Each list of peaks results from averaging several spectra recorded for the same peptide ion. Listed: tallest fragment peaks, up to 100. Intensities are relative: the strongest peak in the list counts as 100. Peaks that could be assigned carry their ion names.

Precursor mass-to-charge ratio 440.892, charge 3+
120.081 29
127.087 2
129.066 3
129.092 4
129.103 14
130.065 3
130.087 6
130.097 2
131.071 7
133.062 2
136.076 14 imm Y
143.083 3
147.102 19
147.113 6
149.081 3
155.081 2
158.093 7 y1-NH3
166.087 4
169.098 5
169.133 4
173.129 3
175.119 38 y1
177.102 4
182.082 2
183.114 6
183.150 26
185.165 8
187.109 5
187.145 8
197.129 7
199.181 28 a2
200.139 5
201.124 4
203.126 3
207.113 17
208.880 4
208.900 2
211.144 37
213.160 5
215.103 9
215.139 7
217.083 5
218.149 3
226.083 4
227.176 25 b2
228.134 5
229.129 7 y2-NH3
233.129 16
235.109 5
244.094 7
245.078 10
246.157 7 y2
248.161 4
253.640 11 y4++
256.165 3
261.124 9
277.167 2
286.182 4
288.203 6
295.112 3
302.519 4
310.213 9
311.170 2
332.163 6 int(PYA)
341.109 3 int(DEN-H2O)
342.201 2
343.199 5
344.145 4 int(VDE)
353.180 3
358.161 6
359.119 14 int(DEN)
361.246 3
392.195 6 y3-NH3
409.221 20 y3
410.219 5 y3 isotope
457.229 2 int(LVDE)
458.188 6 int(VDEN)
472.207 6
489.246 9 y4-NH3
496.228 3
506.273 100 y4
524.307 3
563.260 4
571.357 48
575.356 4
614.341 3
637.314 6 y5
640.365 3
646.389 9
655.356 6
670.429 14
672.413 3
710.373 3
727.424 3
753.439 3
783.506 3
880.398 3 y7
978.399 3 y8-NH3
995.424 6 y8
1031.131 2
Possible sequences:
* ILVDENMPYAR (0.99)
Modifications: none; Explained intensity: 39%; Bonds covered: 8 of 10; Protein: Erythronate-4-phosphate dehydrogenase (pdxB, P05459); Location: 3-13; Protein's organism: Escherichia coli; Order taken from the database: E5-N6

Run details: The biological source of the sample is Escherichia coli. Fragmentation type: HCD.